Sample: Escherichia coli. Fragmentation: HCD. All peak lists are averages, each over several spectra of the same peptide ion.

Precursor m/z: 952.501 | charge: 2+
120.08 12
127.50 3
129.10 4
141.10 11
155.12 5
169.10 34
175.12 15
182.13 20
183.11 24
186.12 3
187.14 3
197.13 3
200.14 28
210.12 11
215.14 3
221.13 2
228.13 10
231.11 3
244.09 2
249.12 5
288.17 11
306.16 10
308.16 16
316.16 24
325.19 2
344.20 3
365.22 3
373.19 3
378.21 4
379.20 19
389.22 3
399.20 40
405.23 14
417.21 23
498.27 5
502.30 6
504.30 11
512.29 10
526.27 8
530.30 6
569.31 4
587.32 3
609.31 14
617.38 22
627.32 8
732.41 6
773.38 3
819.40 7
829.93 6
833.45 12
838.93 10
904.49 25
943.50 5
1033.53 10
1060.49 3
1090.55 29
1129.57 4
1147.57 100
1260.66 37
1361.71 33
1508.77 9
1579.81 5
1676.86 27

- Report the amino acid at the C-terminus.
  Arginine, symbol R.

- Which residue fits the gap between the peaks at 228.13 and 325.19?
  Observed difference: 97.06. Matching residue: proline (P). Residue mass: 97.05.

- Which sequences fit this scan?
  QVPAFTLGGEATDIVVMR (0.99)

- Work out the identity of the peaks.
  y11 1147.57 | y12 1260.66 | int PA 169.10 | y13 1361.71 | y10 1090.55 | a2 200.14 | y16 1676.86 | y8 904.49 | int PAF 316.16 | int PAFT 417.21 | y5 617.38 | b4-17 379.20 | b3-17 308.16 | y1 175.12 | y3 405.23 | y7 833.45 | immonium F 120.08 | b2-18 210.12 | int PA-28 141.10 | y4 504.30 | y16^2 838.93 | b2 228.13 | y9 1033.53 | y2 306.16 | y14 1508.77 | b6-17 627.32 | b5-17 526.27 | y6 732.41 | y16-18^2 829.93 | int PAFTL 530.30 | precursor-18^2 943.50 | int FT 249.12 | y15 1579.81 | y11-18 1129.57 | b4-18 378.21 | int PAFTLG 587.32 | int VP 197.13 | int TL-28 187.14 | int TL 215.14 | int VM 231.11 | int FT-28 221.13 | b3 325.19 | int GGE 244.09